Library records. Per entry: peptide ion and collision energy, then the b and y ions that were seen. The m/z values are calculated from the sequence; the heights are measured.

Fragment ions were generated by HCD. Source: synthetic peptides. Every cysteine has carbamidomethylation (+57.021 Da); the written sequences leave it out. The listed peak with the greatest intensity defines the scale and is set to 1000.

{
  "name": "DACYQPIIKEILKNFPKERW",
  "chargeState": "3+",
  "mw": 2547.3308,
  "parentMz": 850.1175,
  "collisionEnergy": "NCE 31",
  "ms2": [[187.071,70,"b2"],[205.097,60,"y1"],[347.102,450,"b3"],[361.198,40,"y2"],[510.165,110,"b4"],[552.801,50,"y8^2"],[609.343,30,"y9^2"],[715.389,200,"y5"],[794.454,70,"y12^2"],[850.996,80,"y13^2"],[862.457,100,"y6"],[907.538,50,"y14^2"],[956.064,1000,"y15^2"],[976.500,180,"y7"],[1020.094,130,"y16^2"],[1101.625,240,"y17^2"],[1104.595,80,"y8"],[1181.641,60,"y18^2"],[1217.679,60,"y9"]]
}

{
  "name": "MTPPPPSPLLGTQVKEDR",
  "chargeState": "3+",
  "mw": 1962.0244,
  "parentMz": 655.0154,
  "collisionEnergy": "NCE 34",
  "ms2": [[175.119,240,"y1"],[233.095,60,"b2"],[290.146,110,"y2"],[323.680,30,"y5^2"],[387.709,20,"y6^2"],[419.188,60,"y3"],[438.233,30,"y7^2"],[466.743,60,"y8^2"],[523.285,50,"y9^2"],[547.283,160,"y4"],[628.354,200,"y11^2"],[646.352,190,"y5"],[671.870,70,"y12^2"],[720.396,280,"y13^2"],[768.923,1000,"y14^2"],[774.410,80,"y6"],[817.449,220,"y15^2"],[865.975,110,"y16^2"],[875.458,50,"y7"],[932.480,190,"y8"],[1045.564,80,"y9"],[1255.700,80,"y11"],[1342.733,10,"y12"],[1439.785,60,"y13"],[1536.838,30,"y14"]]
}

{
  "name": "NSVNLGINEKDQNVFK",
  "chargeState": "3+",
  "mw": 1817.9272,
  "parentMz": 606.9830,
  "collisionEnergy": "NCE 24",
  "ms2": [[147.113,20,"y1"],[202.082,180,"b2"],[294.181,40,"y2"],[301.151,120,"b3"],[415.194,20,"b4"],[528.278,20,"b5"],[561.283,60,"y9^2"],[585.299,20,"b6"],[617.825,40,"y10^2"],[635.351,20,"y5"],[646.336,410,"y11^2"],[702.878,190,"y12^2"],[750.378,30,"y6"],[759.899,1000,"y13^2"],[809.433,700,"y14^2"],[852.949,160,"y15^2"],[878.473,10,"y7"],[1121.559,20,"y9"]]
}

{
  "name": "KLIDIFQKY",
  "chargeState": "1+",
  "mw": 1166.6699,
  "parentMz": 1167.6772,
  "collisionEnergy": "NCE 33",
  "ms2": [[242.186,100,"b2"],[310.176,370,"y2"],[355.270,350,"b3"],[438.235,120,"y3"],[470.297,930,"b4"],[583.381,1000,"b5"],[585.303,330,"y4"],[698.387,340,"y5"],[730.450,820,"b6"],[813.414,230,"y6"],[858.508,820,"b7"],[926.498,110,"y7"],[986.603,770,"b8"],[1039.582,70,"y8"]]
}

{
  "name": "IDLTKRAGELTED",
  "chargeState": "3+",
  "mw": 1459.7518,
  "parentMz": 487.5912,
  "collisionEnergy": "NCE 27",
  "ms2": [[134.045,1000,"y1"],[229.118,260,"b2"],[263.087,70,"y2"],[342.202,60,"b3"],[364.135,20,"y3"],[428.256,20,"b8^2"],[443.250,50,"b4"],[492.777,130,"b9^2"],[549.319,310,"b10^2"],[599.843,500,"b11^2"],[616.828,70,"y11^2"],[664.364,690,"b12^2"],[674.341,130,"y12^2"],[727.446,30,"b6"],[984.547,70,"b9"],[1097.631,20,"b10"]]
}

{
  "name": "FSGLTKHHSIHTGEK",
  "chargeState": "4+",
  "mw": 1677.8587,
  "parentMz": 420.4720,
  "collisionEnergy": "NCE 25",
  "ms2": [[147.113,50,"y1"],[235.108,100,"b2"],[286.145,40,"y5^2"],[303.496,20,"b8^3"],[333.177,30,"y3"],[349.177,30,"y9^3"],[386.203,30,"y7^2"],[425.558,70,"y11^3"],[434.225,70,"y4"],[454.733,120,"y8^2"],[463.253,60,"y12^3"],[482.260,620,"y13^3"],[511.271,1000,"y14^3"],[523.262,100,"y9^2"],[571.283,60,"y5"],[587.310,40,"y10^2"],[637.834,180,"y11^2"],[684.367,30,"y6"],[694.376,30,"y12^2"],[702.363,20,"b13^2"],[722.886,20,"y13^2"],[771.415,60,"b7"],[908.474,20,"b8"]]
}

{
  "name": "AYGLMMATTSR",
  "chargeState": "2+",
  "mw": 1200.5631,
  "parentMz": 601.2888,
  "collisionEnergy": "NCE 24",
  "ms2": [[175.119,20,"y1"],[235.108,250,"b2"],[262.151,30,"y2"],[292.129,490,"b3"],[363.199,70,"y3"],[399.186,40,"y7^2"],[405.213,260,"b4"],[455.728,20,"y8^2"],[464.246,170,"y4"],[484.239,20,"y9^2"],[535.283,390,"y5"],[536.254,100,"b5"],[565.770,90,"y10^2"],[666.324,700,"y6"],[667.294,30,"b6"],[738.331,30,"b7"],[797.364,1000,"y7"],[839.379,10,"b8"],[910.448,100,"y8"],[967.470,790,"y9"]]
}

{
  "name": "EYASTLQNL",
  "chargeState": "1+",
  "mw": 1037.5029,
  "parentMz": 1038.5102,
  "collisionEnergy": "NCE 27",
  "ms2": [[132.102,83,"y1"],[246.145,278,"y2"],[293.113,181,"b2"],[364.150,347,"b3"],[374.203,1000,"y3"],[451.182,194,"b4"],[487.287,597,"y4"],[552.230,333,"b5"],[588.335,278,"y5"],[665.314,1000,"b6"],[675.367,347,"y6"],[746.404,250,"y7"],[793.373,681,"b7"],[907.416,431,"b8"]]
}

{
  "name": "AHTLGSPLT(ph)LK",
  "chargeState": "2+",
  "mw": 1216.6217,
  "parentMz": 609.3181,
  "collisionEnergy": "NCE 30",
  "ms2": [[147.113,160,"y1"],[209.103,1000,"b2"],[260.197,100,"y2"],[310.151,240,"b3"],[423.235,50,"b4"],[567.289,70,"b6"],[573.800,70,"y10^2"],[651.348,70,"y5"],[795.401,150,"y7"],[908.485,110,"y8"],[1009.533,260,"y9"]]
}

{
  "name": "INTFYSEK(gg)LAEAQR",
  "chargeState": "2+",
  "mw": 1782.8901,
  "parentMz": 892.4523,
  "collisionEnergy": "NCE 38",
  "ms2": [[175.119,210,"y1"],[228.134,500,"b2"],[303.178,70,"y2"],[329.182,280,"b3"],[374.215,340,"y3"],[503.257,220,"y4"],[574.294,420,"y5"],[687.378,460,"y6"],[929.516,380,"y7"],[1058.559,280,"y8"],[1145.591,1000,"y9"],[1308.654,710,"y10"],[1455.723,230,"y11"],[1556.770,80,"y12"]]
}

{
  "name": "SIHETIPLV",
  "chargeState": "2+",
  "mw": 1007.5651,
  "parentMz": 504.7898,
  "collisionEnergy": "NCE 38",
  "ms2": [[118.086,427,"y1"],[201.123,27,"b2"],[231.170,227,"y2"],[328.223,267,"y3"],[338.182,586,"b3"],[389.708,27,"b7^2"],[467.225,573,"b4"],[568.273,1000,"b5"],[681.357,360,"b6"],[778.409,40,"b7"]]
}

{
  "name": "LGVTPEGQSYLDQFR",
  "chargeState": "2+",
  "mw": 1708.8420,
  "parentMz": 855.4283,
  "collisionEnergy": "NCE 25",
  "ms2": [[171.113,20,"b2"],[175.119,30,"y1"],[270.181,110,"b3"],[322.187,30,"y2"],[371.229,300,"b4"],[450.246,80,"y3"],[468.282,10,"b5"],[565.273,60,"y4"],[597.324,40,"b6"],[654.346,10,"b7"],[670.318,1000,"y11^2"],[678.357,40,"y5"],[720.841,480,"y12^2"],[770.376,20,"y13^2"],[782.404,40,"b8"],[798.886,30,"y14^2"],[841.420,50,"y6"],[869.436,10,"b9"],[928.452,120,"y7"],[1032.500,20,"b10"],[1056.511,40,"y8"],[1113.532,120,"y9"],[1145.584,20,"b11"],[1242.575,40,"y10"],[1260.611,20,"b12"],[1339.628,580,"y11"],[1440.675,40,"y12"]]
}

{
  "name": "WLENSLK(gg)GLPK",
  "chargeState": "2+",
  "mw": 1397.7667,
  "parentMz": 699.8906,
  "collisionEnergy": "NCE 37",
  "ms2": [[147.113,310,"y1"],[244.166,1000,"y2"],[300.171,290,"b2"],[357.250,40,"y3"],[385.250,220,"y6^2"],[414.271,340,"y4"],[429.213,90,"b3"],[656.409,180,"y5"],[743.372,50,"b6"],[769.493,90,"y6"],[856.525,170,"y7"],[970.568,240,"y8"],[1099.611,440,"y9"],[1212.695,160,"y10"]]
}